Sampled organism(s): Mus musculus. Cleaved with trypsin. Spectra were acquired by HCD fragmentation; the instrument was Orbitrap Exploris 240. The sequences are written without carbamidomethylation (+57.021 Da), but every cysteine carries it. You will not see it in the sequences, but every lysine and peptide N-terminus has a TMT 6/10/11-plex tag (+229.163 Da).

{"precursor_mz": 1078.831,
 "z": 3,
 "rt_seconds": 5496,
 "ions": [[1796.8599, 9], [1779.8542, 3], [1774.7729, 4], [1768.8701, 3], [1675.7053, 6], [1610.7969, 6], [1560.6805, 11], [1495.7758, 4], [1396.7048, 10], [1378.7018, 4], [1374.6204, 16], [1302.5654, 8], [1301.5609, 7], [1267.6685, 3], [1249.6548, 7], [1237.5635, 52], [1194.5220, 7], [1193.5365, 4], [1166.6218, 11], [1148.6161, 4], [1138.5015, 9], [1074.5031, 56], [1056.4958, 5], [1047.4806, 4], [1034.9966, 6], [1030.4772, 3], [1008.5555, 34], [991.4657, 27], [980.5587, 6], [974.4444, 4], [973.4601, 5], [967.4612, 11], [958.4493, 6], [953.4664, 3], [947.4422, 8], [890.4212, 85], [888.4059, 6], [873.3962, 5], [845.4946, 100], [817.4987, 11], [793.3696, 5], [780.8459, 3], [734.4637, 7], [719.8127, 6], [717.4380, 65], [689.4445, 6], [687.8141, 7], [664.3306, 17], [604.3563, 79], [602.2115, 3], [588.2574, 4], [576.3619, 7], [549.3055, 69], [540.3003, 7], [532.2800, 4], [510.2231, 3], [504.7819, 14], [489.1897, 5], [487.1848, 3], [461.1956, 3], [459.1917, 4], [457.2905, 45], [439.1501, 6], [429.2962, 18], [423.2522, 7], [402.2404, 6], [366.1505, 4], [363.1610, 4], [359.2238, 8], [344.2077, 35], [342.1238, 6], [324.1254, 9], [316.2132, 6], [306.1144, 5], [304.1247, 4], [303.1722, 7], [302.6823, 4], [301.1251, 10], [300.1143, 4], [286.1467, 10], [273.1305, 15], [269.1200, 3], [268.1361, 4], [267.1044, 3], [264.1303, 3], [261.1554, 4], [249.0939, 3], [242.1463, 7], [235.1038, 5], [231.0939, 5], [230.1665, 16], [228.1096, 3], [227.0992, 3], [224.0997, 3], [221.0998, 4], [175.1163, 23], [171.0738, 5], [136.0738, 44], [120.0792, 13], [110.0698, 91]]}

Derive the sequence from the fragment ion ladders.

The precursor, m/z 1078.831 with charge state 3+, has neutral mass 3233.471 Da.

y ions read from the C-terminal end; the starting point is water plus a proton (19.018):
y1 175.1163: +156.0985 = R
y2 303.1722: +128.0559 = Q
y3 402.2404: +99.0682 = V
y4 549.3055: +147.0651 = F
y5 664.3306: +115.0251 = D
y6 793.3696: +129.0390 = E
y7 890.4212: +97.0516 = P
y8 991.4657: +101.0445 = T
y9 1138.5015: +147.0358 = M(+15.99)
y10 1301.5609: +163.0594 = Y
Last y ion to whole peptide (MH+): 1932.92 = a stretch of undetermined residues

Series: b; read from: N-terminus; start: a proton (1.007):
b1 344.2077: +343.2004 = N with the terminal +229.16
b2 457.2905: +113.0828 = L/I
b3 604.3563: +147.0658 = F
b4 717.4380: +113.0817 = L/I
b5 845.4946: +128.0566 = Q
b6 1008.5555: +163.0609 = Y
b8 1166.6218: +158.0663 = possibly A + S, or G + T
b9 1267.6685: +101.0467 = T
b10 1396.7048: +129.0363 = E
b11 1495.7758: +99.0710 = V
b12 1610.7969: +115.0211 = D
b ion 1796.8599: +186.0630 = possibly W, or A + D, or E + G

Across the two ladders, b 1796.8599 to the complement of y 1301.5609: 137.06 = H

These singly charged ions give only part of the sequence: NLFLQY[gap 158.0663]TEVD[gap 186.0630]HYM(+15.99)TPEDFVQR. Mass does not tell L from I, so L stands for either.

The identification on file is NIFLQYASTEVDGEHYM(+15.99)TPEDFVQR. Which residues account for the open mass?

AS accounts for the 158.0663 gap (calc. 158.069).
GE accounts for the 186.0630 gap (calc. 186.064).
The peptide's calculated mass is 3233.518 Da.

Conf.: 99%
Assigned peaks:
110.0698 immonium H
120.0792 immonium F
136.0738 immonium Y
175.1163 y1+
227.0992 int(PE)
230.1665 tag ion
231.0939 int(TE)
235.1038 int(YA)
242.1463 int(LQ)
249.0939 int(EH-H2O)
261.1554 int(IF)
267.1044 int(EH)
273.1305 int(HY-CO)
286.1467 y2-NH3+
301.1251 int(HY)
303.1722 y2+
306.1144 int(GEH-H2O)
316.2132 a1+
324.1254 int(GEH)
342.1238 int(PED)
344.2077 b1+
363.1610 int(QYA)
402.2404 y3+
429.2962 a2+
439.1501 int(DGEH)
457.2905 b2+
487.1848 int(GEHY)
489.1897 int(PEDF)
532.2800 y4-NH3+
549.3055 y4+
576.3619 a3+
588.2574 int(PEDFV)
604.3563 b3+
664.3306 y5+
687.8141 y11-CH4SO++
689.4445 a4+
717.4380 b4+
719.8127 y11++
793.3696 y6+
817.4987 a5+
845.4946 b5+
873.3962 y7-NH3+
890.4212 y7+
958.4493 b15-H2O++
967.4612 b15++
973.4601 y8-H2O+
974.4444 y8-NH3+
980.5587 a6+
991.4657 y8+
1008.5555 b6+
1074.5031 y9-CH4SO+
1138.5015 y9+
1148.6161 b8-H2O+
1166.6218 b8+
1237.5635 y10-CH4SO+
1249.6548 b9-H2O+
1267.6685 b9+
1301.5609 y10+
1302.5654 y10+ isotope
1374.6204 y11-CH4SO+
1378.7018 b10-H2O+
1396.7048 b10+
1495.7758 b11+
1560.6805 y13-CH4SO+
1610.7969 b12+
1675.7053 y14-CH4SO+
1768.8701 a14+
1774.7729 y15-CH4SO+
1796.8599 b14+